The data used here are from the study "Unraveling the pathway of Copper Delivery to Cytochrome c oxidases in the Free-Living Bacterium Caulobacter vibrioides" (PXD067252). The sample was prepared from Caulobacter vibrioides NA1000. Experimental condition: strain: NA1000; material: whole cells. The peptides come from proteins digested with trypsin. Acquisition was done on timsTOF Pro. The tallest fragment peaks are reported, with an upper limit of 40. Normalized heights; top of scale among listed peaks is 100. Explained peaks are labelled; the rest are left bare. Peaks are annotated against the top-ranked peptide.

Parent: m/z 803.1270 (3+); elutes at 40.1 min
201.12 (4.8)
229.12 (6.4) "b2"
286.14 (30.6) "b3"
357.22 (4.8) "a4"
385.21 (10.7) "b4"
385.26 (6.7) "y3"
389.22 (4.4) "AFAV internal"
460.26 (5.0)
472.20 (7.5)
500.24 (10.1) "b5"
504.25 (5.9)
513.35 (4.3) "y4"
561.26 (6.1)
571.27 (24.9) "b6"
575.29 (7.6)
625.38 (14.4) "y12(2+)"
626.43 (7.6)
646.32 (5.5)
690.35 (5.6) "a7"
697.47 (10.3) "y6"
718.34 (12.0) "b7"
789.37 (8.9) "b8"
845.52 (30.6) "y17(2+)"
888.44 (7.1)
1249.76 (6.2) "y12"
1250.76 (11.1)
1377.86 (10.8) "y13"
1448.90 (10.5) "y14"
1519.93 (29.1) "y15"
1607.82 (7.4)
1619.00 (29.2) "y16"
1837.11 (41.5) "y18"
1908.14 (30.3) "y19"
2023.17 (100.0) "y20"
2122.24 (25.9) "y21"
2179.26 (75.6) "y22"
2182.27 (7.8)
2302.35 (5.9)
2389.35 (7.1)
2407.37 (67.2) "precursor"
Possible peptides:
1. DLGVDAFAVAAKPSGPTIALKPIR (0.99)
Formula: C110H183N29O31
Mass error: -1.8 ppm
Bonds covered: 14 of 23
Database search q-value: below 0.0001
Protein match: M14 peptidase-family protein (CCNA_01036, A0A0H3C6B8)
Position in protein: 667-690
Protein's organism: Caulobacter vibrioides
Precursor neutral mass: 2406.359 Da
Order taken from the database: D1-L2, P13-I18, A19-L20, P22-R24